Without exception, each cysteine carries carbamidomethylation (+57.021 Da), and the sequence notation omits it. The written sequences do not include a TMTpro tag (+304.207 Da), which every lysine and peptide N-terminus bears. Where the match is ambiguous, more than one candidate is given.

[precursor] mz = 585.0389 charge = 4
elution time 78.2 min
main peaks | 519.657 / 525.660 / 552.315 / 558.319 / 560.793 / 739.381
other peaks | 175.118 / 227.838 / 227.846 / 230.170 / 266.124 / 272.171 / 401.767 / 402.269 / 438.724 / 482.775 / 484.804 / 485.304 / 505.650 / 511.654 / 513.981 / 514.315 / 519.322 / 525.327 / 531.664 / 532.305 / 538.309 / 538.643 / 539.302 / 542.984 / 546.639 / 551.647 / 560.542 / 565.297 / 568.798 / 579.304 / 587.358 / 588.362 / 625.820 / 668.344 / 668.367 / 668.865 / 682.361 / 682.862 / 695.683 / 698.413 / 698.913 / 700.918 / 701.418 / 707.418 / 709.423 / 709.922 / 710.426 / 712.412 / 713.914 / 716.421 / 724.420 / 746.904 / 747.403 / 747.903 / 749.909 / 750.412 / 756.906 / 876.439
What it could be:
  HRWPT(+79.97)GDNIHAEHQVR (very strong)
Mods: phosphorylation on T5
Formula: C92[13C]7H151N32[15N]2O30P
Theoretical neutral mass: 2336.1249 Da
Intensity explained: 25%
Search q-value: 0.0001
Source protein: Pumilio homolog 1 (PUM1, Q14671)
Location: 108-123
Neutral mass: 2336.126 Da
Order not shown by the fragments: H1-I9, H13-V15
Peak labels:
- 175.12: y1
- 539.30: y4
- 668.34: y5
- 739.38: y6
- 876.44: y7
- 438.72: y7(2+)
- 482.78: b5-98(2+)
- 568.80: b7-98(2+)
- 625.82: b8-98(2+)
- 682.36: b9-98(2+)
- 560.54: precursor-98(4+)
- 560.79: precursor-98(4+) M+1
- 682.86: b9-98(2+) M+1

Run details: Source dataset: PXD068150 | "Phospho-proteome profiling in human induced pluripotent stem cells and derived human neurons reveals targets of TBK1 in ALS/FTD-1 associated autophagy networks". Species: Homo sapiens. Conditions of this sample: method: TMTpro 18-plex, Orbitrap HCD MS2. Proteolytic enzyme: trypsin. Peptide fragmentation: HCD.